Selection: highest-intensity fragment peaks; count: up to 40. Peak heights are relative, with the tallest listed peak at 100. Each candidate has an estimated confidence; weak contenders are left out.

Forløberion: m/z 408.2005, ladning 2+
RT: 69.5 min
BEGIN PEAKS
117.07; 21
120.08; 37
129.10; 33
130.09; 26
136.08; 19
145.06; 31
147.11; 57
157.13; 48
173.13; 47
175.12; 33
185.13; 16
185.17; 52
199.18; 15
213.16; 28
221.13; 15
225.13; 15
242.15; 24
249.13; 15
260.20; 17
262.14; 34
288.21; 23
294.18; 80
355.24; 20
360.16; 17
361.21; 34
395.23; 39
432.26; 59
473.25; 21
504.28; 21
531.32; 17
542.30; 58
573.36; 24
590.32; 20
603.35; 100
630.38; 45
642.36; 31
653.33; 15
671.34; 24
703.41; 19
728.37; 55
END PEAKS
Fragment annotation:
- y1, 147.11
- y2, 294.18
- y3, 395.23
- y4, 542.30
- y5, 671.34
- y6, 728.37
- b2, 145.06
- y1-H2O, 129.10
- y1-NH3, 130.09
- y5-H2O, 653.33
- a2, 117.07
- imm. F, 120.08
Assignment: SGEFTFK (0.99)
Modifications: none | Elemental formula: C38H54N8O12 | Precursor error: +0.4 ppm | Intensity explained: 37% | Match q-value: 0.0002 | Measured neutral mass: 814.386 Da | Order taken from the database: none

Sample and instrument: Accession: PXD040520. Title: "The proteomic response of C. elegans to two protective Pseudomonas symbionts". organism=Caenorhabditis elegans. About 1,500 worms per replicate were lysed with SDS/guanidinium buffer, sonicated with glass beads, reduced, alkylated and digested by SP3. Label-free DDA HCD nanoLC-MS/MS used a 2 h gradient on a 50 cm C18 column with an Orbitrap Fusion Lumos. Sample conditions: material: whole body; genotype: wild type; treatment: Pseudomonas lurida MYb11; time: 12 h post L4 (young adult); medium: peptone-free medium plates. The digest was prepared with trypsin. Precursors were fragmented using HCD; instrument: Orbitrap Fusion Lumos.